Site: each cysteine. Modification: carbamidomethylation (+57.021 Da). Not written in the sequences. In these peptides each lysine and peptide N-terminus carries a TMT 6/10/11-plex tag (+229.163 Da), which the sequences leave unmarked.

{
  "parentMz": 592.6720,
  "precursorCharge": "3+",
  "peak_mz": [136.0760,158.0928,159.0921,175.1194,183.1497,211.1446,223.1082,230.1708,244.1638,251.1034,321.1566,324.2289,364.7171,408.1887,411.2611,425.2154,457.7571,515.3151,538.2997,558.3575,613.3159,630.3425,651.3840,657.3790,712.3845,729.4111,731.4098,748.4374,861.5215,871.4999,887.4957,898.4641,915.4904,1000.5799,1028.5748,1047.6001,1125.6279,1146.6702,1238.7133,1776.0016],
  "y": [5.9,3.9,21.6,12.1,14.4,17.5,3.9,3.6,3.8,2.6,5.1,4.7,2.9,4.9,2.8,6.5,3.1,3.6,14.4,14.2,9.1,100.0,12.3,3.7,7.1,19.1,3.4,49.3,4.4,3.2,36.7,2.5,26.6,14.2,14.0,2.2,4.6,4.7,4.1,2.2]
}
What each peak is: y1 (175.1194), y3 (425.2154), y4 (538.2997), y5 (651.3840), y6 (748.4374), y7 (861.5215), y8 (1047.6001), y9 (1146.6702), b2 (515.3151), b3 (630.3425), b4 (729.4111), b5 (915.4904), b6 (1028.5748), b7 (1125.6279), b8 (1238.7133), y1-NH3 (158.0928), y2-NH3 (321.1566), y3-NH3 (408.1887), y6-NH3 (731.4098), b3-NH3 (613.3159), b4-NH3 (712.3845), b5-NH3 (898.4641), a5 (887.4957), a6 (1000.5799), parent (1776.0016), int. LP-CO (183.1497), int. LP (211.1446), int. SY-CO (223.1082), int. SY (251.1034), int. LPL (324.2289), int. PLIS (411.2611), imm(Y) (136.0760), imm(W) (159.0921), intact tag (230.1708)
Putative peptide: REDVWLPLISYR (firm, 99%)
Modified residues: only the fixed ones
Formula: C80[13C]4H131N20[15N]O21
Precursor error: +0.5 ppm
Share of listed intensity explained: 93%
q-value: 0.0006
Protein: Cohesin subunit SA-1 (STAG1, Q8WVM7)
Protein's organism: Homo sapiens

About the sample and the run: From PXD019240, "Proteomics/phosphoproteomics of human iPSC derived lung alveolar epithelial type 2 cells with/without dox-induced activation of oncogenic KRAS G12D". Sample source (organism): Homo sapiens. Sample details: strain: iPSC line with NKX2-1 GFP and SFTPC tdTomato reporters; material: iPSC-derived alveolar epithelial type 2 cells; genotype: doxycycline-inducible KRAS G12D in AAVS1; extract: whole proteome; tmt mix: doxycycline vs vehicle. Digestion protease: trypsin. Acquisition was done on Q Exactive HF-X. Processing: isotope clusters collapsed and converted to charge 1; other peaks left as measured.